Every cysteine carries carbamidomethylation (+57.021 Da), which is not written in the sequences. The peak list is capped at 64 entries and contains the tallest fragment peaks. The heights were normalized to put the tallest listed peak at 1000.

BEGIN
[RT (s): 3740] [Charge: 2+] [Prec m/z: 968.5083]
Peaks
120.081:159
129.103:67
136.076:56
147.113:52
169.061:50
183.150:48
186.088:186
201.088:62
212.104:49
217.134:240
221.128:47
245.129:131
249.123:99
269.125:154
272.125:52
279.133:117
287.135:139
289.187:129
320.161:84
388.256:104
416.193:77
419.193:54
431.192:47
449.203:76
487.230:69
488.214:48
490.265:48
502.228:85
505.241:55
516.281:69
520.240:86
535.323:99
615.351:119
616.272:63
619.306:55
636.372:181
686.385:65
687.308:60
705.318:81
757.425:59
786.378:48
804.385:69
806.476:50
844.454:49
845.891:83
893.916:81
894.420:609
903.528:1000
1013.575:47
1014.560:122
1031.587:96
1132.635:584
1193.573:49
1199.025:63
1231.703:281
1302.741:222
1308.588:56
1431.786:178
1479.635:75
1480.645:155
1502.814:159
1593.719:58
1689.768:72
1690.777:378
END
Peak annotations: 147.11 [y1+ +K], 289.19 [y3+ +AA], 388.26 [y4+ +V], 535.32 [y5+ +F], 636.37 [y6+ +T], 806.48 [y8+ +GI], 903.53 [y9+ +P], 1031.59 [y10+ +Q], 1132.64 [y11+ +T], 1231.70 [y12+ +V], 1302.74 [y13+ +A], 1431.79 [y14+ +E], 1502.81 [y15+ +A], 186.09 [b2+ +GQ], 287.14 [b3+ +T], 505.24 [b5+ +FA], 705.32 [b7+ +EA], 804.39 [b8+ +V], 129.10 [y1-H2O+], 1013.58 [y10-H2O+], 1014.56 [y10-NH3+], 169.06 [b2-NH3+], 269.13 [b3-H2O+], 416.19 [b4-H2O+], 487.23 [b5-H2O+], 488.21 [b5-NH3+], 616.27 [b6-H2O+], 687.31 [b7-H2O+], 786.38 [b8-H2O+], 201.09 [internal AE], 221.13 [internal TF-CO], 249.12 [internal TF], 272.13 [internal AEA], 320.16 [internal TFA], 419.19 [internal FAEA], 449.20 [internal TFAE], 516.28 [internal PGITF], 615.35 [internal PGITFV], 120.08 [immonium F]
What it could be: {"GQTFAEAVTQPGITFVAAK": "99%"}
Modified residues: none
Molecular formula: C88H138N22O27
Calculated mass: 1935.0102 Da
Precursor mass error: -4.2 ppm
Bonds covered: 15 of 18
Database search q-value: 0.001
Precursor neutral mass: 1935.002 Da

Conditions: The digesting enzyme was trypsin. Acquired on Q Exactive HF.